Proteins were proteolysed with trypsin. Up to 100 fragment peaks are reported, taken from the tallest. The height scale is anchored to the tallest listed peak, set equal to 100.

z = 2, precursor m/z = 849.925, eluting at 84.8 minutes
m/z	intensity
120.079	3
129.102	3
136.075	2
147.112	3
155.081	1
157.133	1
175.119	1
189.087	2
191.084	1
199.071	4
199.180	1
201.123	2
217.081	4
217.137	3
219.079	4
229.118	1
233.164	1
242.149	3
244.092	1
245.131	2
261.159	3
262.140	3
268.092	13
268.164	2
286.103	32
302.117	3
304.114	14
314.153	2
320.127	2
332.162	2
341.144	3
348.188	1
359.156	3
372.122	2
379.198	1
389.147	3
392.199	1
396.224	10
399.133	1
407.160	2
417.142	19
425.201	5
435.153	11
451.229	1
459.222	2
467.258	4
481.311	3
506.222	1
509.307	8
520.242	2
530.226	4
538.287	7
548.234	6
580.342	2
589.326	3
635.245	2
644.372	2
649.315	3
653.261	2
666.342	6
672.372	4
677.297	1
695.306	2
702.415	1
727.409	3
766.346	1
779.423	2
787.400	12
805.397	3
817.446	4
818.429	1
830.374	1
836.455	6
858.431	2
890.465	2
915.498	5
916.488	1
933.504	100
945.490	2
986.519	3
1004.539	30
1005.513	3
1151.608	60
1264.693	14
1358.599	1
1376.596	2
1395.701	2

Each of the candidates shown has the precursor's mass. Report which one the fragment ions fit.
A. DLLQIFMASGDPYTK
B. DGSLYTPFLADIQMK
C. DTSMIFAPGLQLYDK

C. Matching the b and y ions to the spectrum gives 2 for A, 2 for B and 18 for C.

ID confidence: 99%
Assigned peaks: 120.08 (immonium F), 129.10 (y1-H2O), 136.08 (immonium Y), 147.11 (y1), 155.08 (int. PG), 189.09 (a2), 191.08 (int. SM-CO), 199.07 (b2-H2O), 217.08 (b2), 217.14 (int. MI-CO), 219.08 (int. SM), 233.16 (int. IF-CO), 242.15 (int. LQ), 245.13 (int. MI), 261.16 (int. IF), 262.14 (y2), 268.16 (int. PGL), 286.10 (b3-H2O), 302.12 (int. TSM-H2O), 304.11 (b3), 314.15 (int. SMI-H2O), 320.13 (int. TSM), 332.16 (int. SMI), 392.20 (int. MIF), 396.22 (int. PGLQ), 407.16 (a4), 417.14 (b4-H2O), 425.20 (y3), 435.15 (b4), 467.26 (y8++), 509.31 (int. PGLQL), 520.24 (a5), 530.23 (b5-H2O), 538.29 (y4), 548.23 (b5), 649.32 (y5-NH3), 666.34 (y5), 672.37 (int. PGLQLY), 677.30 (b6-H2O), 695.31 (b6), 766.35 (b7), 779.42 (y6), 836.46 (y7), 915.50 (y8-H2O), 916.49 (y8-NH3), 933.50 (y8), 986.52 (y9-H2O), 1004.54 (y9), 1151.61 (y10), 1264.69 (y11)